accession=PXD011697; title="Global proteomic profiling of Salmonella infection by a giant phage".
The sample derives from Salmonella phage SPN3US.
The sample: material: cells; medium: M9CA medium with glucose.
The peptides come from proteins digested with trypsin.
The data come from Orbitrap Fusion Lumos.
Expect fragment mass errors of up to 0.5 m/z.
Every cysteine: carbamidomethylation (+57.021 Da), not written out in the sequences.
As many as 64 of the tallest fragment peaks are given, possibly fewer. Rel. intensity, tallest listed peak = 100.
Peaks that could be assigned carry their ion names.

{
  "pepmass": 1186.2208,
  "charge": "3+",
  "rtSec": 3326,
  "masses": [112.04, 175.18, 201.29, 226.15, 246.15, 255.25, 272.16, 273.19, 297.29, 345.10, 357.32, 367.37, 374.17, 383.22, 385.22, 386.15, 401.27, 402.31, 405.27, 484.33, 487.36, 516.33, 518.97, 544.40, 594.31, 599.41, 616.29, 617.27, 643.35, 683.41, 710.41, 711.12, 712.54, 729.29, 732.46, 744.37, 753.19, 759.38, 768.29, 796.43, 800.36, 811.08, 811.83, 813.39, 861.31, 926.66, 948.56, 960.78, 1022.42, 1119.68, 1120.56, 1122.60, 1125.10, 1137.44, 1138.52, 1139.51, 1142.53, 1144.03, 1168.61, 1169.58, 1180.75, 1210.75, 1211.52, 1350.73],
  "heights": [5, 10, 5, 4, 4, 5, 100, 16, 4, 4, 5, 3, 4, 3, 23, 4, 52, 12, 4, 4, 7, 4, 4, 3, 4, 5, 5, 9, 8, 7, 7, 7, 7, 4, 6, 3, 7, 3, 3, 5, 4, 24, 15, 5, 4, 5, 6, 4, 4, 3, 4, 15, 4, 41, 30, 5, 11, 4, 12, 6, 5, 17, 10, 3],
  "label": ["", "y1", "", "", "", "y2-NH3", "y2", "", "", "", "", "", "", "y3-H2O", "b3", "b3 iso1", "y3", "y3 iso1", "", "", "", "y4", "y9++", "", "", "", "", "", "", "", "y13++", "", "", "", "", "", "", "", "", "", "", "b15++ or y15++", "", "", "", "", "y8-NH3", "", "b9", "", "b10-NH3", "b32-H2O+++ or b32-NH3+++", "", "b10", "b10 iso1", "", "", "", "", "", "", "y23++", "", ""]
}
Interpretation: EVRPPAGWEDPNGTNNSDSNGTPQAPRPVDEPR, strong, 90%
Molecular formula: C148H226N48O55; Precursor error: +1.2 ppm; Bond coverage: 9 of 32; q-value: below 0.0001; Residues the ladder does not order: E1-R3, P4-E9, P11-N20, G21-Q24, A25-V29